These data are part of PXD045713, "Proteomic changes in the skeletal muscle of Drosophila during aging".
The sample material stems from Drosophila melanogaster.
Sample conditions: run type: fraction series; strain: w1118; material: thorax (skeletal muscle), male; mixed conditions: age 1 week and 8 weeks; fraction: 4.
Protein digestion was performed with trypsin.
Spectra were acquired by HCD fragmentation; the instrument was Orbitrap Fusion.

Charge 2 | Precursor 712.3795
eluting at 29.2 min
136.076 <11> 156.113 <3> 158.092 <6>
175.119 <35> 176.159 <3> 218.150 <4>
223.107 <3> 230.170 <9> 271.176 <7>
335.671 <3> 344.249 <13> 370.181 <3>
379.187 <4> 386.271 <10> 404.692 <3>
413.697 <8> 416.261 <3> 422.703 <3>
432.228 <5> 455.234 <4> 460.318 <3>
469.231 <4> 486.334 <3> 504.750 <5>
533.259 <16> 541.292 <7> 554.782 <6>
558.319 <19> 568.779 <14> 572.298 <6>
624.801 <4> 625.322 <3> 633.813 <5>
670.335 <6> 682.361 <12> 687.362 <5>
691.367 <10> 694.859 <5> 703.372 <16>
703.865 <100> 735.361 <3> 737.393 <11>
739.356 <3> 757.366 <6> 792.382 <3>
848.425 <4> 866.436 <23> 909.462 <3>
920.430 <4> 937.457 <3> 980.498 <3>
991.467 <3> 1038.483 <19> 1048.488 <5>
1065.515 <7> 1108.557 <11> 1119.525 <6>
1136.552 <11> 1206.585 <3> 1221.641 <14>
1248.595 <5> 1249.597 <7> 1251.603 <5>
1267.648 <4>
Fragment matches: 136.076 = Y immonium | 158.092 = y1-NH3 | 175.119 = y1 | 230.170 = intact tag | 271.176 = y2-NH3 | 379.187 = b5-NH3++ | 386.271 = b1 | 416.261 = y4 | 469.231 = b6++ | 504.750 = b7++ | 533.259 = b8++ | 541.292 = b3-NH3 | 558.319 = b3 | 568.779 = b9++ | 625.322 = b10++ | 670.335 = b4-NH3 | 687.362 = b4 | 703.372 = parent-H2O++ | 703.865 = parent-NH3++ | 737.393 = y7 | 757.366 = b5-NH3 | 848.425 = y8-H2O | 866.436 = y8 | 909.462 = a6 | 920.430 = b6-NH3 | 937.457 = b6 | 991.467 = b7-NH3 | 1038.483 = y10 | 1048.488 = b8-NH3 | 1065.515 = b8 | 1108.557 = a9 | 1119.525 = b9-NH3 | 1136.552 = b9
Plausible peptides:
1. [+229.1629]-RGDESYAGALR - confident
Modified residues: a TMT 6/10/11-plex tag on the N-terminus
Chemical formula: C57[13C]4H99N18[15N]O20
Theoretical neutral mass: 1422.7418 Da
Precursor mass error: +1.8 ppm
Bond coverage: 8 of 10
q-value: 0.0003
Measured neutral mass: 1422.744 Da